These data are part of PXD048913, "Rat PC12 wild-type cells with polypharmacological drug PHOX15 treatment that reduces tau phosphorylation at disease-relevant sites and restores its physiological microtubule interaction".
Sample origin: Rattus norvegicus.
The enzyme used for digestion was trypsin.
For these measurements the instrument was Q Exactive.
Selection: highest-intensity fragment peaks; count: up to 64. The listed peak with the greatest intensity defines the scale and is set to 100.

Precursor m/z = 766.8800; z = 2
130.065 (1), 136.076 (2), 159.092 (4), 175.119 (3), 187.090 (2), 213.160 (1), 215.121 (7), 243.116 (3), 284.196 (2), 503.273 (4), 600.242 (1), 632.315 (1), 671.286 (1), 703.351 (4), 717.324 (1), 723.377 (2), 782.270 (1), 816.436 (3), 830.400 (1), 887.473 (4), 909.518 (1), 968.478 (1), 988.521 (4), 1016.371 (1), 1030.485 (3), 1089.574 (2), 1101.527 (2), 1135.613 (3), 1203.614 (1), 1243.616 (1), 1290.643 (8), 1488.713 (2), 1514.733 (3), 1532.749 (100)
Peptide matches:
  EQMKIEAAERGDR, 90%
Modified residues: none | Chemical formula: C61H105N21O23S | Theoretical neutral mass: 1531.7413 Da | Source protein: Chromodomain-helicase-DNA-binding protein 8 (Chd8, Q9JIX5) | Taxon: Rattus norvegicus | Observed mass: 1531.745 Da | Order not shown by the fragments: E1-A7, R10-G11
Marked peaks:
y(1): 175.119
y(4): 503.273
y(5): 632.315
y(6): 703.351
b(7): 830.400
b(9): 1030.485
b(11): 1243.616
precursor: 1532.749